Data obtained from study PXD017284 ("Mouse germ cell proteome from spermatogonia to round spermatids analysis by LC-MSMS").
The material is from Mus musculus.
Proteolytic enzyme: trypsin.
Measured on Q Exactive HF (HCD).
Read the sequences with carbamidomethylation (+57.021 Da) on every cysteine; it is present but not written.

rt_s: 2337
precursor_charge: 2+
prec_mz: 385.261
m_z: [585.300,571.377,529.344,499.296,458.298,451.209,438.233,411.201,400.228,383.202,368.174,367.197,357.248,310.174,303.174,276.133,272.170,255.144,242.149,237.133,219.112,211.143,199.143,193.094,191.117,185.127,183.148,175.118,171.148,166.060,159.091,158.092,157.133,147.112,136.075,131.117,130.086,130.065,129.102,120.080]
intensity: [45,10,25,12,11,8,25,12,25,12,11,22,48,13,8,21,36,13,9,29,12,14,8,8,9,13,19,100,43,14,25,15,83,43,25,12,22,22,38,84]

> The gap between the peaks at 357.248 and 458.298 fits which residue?
The difference is 101.050, which corresponds to threonine (T), residue mass 101.048.

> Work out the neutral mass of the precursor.
Computed: 768.507 Da. Method: (m/z − 1.00728) × 2.

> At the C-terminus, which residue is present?
Lysine, K.

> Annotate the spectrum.
357.248 y3, 171.148 a2, 147.112 y1, 129.102 y1-H2O, 130.086 y1-NH3, 458.298 y4, 571.377 y5, 199.143 b2

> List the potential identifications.
- VVLTPLK	98%

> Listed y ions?
y1, y3, y4 and y5.

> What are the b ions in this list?
b2.

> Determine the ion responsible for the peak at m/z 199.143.
Peak at m/z 199.143, assigned b2: the first 2 residues (VV), charge 1+.

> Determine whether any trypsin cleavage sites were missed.
No, none.